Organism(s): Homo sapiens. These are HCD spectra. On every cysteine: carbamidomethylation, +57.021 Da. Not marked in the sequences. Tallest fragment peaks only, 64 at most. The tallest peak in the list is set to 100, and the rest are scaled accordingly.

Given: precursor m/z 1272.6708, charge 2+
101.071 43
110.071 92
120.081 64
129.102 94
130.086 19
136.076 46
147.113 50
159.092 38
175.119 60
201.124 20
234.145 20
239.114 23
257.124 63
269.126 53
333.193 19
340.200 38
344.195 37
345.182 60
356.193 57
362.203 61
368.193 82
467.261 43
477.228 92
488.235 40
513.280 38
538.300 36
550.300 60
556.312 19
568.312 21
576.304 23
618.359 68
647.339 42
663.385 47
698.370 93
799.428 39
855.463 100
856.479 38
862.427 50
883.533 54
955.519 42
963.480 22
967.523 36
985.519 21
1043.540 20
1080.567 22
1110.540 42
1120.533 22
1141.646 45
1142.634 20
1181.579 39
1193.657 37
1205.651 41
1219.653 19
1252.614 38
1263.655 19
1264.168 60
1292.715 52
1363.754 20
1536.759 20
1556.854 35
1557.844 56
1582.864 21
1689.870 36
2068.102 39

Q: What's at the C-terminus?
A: Residue: lysine (K).

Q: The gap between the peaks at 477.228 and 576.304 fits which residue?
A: Here the gap is 99.076, a match for valine (V) with its residue mass of 99.068.

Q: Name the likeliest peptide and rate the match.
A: NRLEALASPQIVAAFTSQAVDQSK, firm

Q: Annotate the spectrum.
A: 147.113 is y1, 234.145 is y2, 362.203 is y3, 477.228 is y4, 576.304 is y5, 647.339 is y6, 862.427 is y8, 963.480 is y9, 1110.540 is y10, 1181.579 is y11, 1252.614 is y12, 1689.870 is y16, 513.280 is b4, 855.463 is b8, 1080.567 is b10, 1193.657 is b11, 1292.715 is b12, 1363.754 is b13, 2068.102 is b20, 129.102 is y1-H2O, 130.086 is y1-NH3, 344.195 is y3-H2O, 345.182 is y3-NH3, 1263.655 is precursor-H2O++, 1264.168 is precursor-NH3++, 101.071 is imm. Q, 120.081 is imm. F

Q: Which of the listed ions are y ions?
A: y1, y2, y3, y4, y5, y6, y8, y9, y10, y11, y12 and y16.